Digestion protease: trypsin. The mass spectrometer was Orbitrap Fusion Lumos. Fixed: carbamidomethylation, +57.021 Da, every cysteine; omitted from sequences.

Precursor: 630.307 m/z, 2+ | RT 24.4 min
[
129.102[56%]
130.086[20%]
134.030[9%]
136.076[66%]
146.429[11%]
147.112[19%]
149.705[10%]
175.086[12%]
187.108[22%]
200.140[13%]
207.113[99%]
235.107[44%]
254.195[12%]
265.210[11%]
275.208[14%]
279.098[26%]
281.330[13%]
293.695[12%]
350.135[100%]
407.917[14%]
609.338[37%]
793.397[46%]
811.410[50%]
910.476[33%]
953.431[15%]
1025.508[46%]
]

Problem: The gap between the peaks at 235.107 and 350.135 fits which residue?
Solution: Gap of 115.028 observed, consistent with residue mass 115.027 for aspartate (D).

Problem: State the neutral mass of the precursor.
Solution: 1258.599 Da, found by subtracting 1.00728 from the m/z and multiplying the difference by 2.

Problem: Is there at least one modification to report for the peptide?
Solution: Yes. Reportable: oxidation on W5.

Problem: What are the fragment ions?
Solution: y1 +K 147.11 | y2 +K 275.21 | y5 +GNY 609.34 | y6 +W(+15.99) 811.41 | y7 +V 910.48 | y8 +D 1025.51 | b2 +AY 235.11 | b3 +D 350.14 | y1-H2O 129.10 | y1-NH3 130.09 | a2 207.11 | int YD 279.10 | imm. Y 136.08

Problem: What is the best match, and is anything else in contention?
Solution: AYDVW(+15.99)GNYKK - 0.90

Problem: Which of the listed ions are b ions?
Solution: b2 and b3.

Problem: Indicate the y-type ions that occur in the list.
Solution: y1, y2, y5, y6, y7 and y8.